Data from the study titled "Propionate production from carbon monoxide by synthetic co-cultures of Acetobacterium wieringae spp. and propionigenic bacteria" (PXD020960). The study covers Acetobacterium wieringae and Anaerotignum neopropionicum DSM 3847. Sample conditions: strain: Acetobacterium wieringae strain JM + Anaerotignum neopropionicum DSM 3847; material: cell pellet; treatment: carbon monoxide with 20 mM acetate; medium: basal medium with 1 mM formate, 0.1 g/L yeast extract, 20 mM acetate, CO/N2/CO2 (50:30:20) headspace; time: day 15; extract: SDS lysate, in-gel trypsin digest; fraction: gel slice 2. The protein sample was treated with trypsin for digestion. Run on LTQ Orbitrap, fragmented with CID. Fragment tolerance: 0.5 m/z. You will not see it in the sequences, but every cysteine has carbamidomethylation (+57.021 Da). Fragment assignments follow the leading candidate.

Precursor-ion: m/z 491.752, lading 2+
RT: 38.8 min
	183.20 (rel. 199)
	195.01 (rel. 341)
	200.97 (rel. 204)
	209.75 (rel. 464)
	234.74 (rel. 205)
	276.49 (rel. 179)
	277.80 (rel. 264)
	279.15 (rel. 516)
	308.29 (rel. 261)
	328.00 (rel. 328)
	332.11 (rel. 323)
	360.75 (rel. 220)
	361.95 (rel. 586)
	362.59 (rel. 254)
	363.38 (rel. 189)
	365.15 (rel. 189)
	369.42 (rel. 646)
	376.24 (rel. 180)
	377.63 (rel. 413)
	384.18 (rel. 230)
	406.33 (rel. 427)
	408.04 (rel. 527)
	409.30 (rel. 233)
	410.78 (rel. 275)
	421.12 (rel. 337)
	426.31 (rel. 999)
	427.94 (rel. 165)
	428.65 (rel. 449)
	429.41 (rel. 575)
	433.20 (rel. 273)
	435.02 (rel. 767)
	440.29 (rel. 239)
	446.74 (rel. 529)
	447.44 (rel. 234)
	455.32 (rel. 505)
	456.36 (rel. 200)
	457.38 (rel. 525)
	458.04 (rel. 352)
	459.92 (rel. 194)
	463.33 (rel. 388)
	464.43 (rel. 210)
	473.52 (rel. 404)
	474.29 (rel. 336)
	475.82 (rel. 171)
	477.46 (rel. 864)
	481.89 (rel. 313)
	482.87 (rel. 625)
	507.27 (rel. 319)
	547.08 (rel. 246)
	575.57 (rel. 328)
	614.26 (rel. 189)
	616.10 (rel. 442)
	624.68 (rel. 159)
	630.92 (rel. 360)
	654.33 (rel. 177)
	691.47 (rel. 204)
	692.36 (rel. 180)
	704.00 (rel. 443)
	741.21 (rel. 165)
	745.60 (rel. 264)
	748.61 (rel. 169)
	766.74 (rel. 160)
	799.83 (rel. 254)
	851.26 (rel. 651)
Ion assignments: 279.15 = y2 +M[Oxidation]L | 408.04 = y3 +E | 507.27 = y4 +V | 654.33 = y5 +F | 741.21 = y6 +S | 851.26 = b7 | 482.87 = p-H2O++
Potential peptides:
1) LQSFVEM[Oxidation]L	90%
Mods: oxidation on M7
Chemical formula: C44H71N9O14S
Cleavages seen: 6 of 7